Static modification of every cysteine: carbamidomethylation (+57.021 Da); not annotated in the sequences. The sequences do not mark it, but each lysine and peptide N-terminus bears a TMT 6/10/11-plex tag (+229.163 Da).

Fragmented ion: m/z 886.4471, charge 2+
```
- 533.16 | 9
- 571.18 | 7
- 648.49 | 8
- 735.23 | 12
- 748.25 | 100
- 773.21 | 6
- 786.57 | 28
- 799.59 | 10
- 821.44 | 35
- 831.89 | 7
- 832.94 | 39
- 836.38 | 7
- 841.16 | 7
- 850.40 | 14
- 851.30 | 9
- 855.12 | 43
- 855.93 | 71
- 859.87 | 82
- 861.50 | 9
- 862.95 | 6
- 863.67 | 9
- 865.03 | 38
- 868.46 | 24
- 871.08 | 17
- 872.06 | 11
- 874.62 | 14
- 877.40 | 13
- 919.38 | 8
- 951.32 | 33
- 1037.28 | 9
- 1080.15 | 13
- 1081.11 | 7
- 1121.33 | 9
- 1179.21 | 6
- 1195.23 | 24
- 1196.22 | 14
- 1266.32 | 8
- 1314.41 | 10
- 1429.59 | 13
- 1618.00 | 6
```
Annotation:
mz,ion
735.23,y5
951.32,y7 +SE
1179.21,y9 +ID
1266.32,y10 +S
1429.59,y11 +Y
821.44,b5
1037.28,b7 +SE
1314.41,b9 +YN
877.40,parent-H2O 2+
Candidates:
1) LYSIDSEYNPWR (prob. 90%)
Modified residues: only the fixed ones | Molecular formula: C79[13C]4H119N18[15N]O24 | Calculated monoisotopic mass: 1770.8780 Da | Bond coverage: 6 of 11 | Taxon: Homo sapiens | Precursor neutral mass: 1770.880 Da | Stretches of unproven order: I4-D5, S6-E7, Y8-N9, P10-R12

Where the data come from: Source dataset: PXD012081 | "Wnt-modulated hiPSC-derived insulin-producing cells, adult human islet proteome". The sample analysed here came from Homo sapiens. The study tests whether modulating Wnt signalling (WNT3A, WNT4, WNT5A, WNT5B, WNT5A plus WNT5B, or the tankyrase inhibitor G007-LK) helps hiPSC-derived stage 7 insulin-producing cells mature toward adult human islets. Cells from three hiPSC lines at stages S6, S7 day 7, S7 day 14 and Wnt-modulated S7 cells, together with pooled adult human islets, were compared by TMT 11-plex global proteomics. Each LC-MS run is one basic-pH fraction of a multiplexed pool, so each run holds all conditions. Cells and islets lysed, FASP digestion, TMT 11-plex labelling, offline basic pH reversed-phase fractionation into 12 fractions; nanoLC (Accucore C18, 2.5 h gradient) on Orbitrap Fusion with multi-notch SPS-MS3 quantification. Sample details: run type: fraction series; material: hiPSC-derived pancreatic endocrine cells and adult pancreatic islets (mixed in TMT pool); extract: basic pH reversed-phase peptide fraction. The enzyme used for digestion was trypsin. Instrument and fragmentation method: Orbitrap Fusion, CID. The fragment scans are low resolution (about ±0.5 m/z).